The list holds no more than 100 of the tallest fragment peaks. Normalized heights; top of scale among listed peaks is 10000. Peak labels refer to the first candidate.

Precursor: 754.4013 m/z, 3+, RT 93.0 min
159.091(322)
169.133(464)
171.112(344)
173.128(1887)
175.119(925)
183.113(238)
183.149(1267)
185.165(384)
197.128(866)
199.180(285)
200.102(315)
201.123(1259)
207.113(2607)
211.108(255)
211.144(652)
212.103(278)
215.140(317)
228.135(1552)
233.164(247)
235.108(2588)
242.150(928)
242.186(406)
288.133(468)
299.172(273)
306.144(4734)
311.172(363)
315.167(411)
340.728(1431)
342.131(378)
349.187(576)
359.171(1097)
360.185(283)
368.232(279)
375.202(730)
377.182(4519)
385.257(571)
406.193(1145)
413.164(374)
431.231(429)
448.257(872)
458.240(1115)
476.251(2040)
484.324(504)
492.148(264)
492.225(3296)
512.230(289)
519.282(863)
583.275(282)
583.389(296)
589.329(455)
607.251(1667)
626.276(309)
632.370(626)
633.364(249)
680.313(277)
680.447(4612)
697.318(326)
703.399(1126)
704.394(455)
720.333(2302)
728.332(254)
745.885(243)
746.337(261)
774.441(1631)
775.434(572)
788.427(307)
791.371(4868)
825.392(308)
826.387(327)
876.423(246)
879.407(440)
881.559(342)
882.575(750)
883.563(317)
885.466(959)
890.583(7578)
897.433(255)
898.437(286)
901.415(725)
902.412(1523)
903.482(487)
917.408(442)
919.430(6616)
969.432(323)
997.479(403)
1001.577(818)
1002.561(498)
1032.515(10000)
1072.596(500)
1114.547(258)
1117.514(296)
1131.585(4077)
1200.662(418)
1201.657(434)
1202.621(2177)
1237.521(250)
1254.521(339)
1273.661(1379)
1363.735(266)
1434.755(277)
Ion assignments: 890.583 y8, 680.447 y6, 228.135 b2, 340.728 y6²⁺, 175.119 y1, 375.202 b3, 385.257 y3, 484.324 y4, 1254.521 b12-H2O, 969.432 b9, 583.389 y5, 368.232 y3-NH3, 211.108 b2-NH3
Ranked matches: {"VQFFSSEGSDTSVPIPVVPLR": "99%"}
Modified residues: none
Molecular formula: C103H161N25O32
Mass error: +3.6 ppm
Intensity explained: 17%
Bond coverage: 9 of 20
From protein: Chondroitin sulfate synthase 1 (CHSY1, Q86X52)
Location: 117-137
Taxon: Homo sapiens

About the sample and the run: Origin (species): Homo sapiens. Recorded for this sample: material: anti-Flag immunoprecipitate from whole-cell lysate; extract: Flag affinity pull-down, SDS-PAGE gel bands. Proteins were subjected to digestion with trypsin. Instrument used: Q Exactive HF. Fragmentation used: HCD.